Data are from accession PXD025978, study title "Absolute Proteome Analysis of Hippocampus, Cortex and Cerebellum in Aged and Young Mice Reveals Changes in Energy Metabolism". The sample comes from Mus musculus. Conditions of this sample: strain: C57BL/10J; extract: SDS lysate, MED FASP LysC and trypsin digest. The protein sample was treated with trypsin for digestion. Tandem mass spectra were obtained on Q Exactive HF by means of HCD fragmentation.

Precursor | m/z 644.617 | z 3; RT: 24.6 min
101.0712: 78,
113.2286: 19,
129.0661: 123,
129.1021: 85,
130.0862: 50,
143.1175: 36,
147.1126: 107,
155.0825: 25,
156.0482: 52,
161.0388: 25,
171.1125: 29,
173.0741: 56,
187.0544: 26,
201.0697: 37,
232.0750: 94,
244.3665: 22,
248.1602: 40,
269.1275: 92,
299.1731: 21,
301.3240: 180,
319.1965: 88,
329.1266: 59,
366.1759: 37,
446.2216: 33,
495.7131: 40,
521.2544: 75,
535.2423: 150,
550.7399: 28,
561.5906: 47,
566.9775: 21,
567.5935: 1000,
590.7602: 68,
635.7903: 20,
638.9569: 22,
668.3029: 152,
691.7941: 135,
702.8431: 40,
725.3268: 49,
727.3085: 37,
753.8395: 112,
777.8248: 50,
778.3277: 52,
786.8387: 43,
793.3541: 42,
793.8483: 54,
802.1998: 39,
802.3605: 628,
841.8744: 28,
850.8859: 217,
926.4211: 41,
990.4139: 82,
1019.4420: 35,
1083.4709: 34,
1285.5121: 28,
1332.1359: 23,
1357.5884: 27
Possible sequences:
1. AGCPPGNPTAGRNCDSDATK (prob. 99%)
Formula: C75H122N26O30S2 | Monoisotopic mass: 1930.8262 Da | Matched intensity: 69% | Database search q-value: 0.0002 | Stretches of unproven order: A1-G2, P8-D15, S16-D17
Annotation:
y1	147.11
y2	248.16
y3	319.20
y5	521.25
y13 2+	668.30
y14 2+	725.33
y15 2+	753.84
y16 2+	802.36
y17 2+	850.89
y17 3+	567.59
b2	129.07
b3	232.08
b4	329.13
y1-H2O	129.10
y1-NH3	130.09
y16-H2O 2+	793.35
y16-NH3 2+	793.85
y17-H2O 2+	841.87
b9-NH3	778.33
a2	101.07
int. PG	155.08
int. GC	161.04
int. CP-CO	173.07
int. CP	201.07
int. PPGN	366.18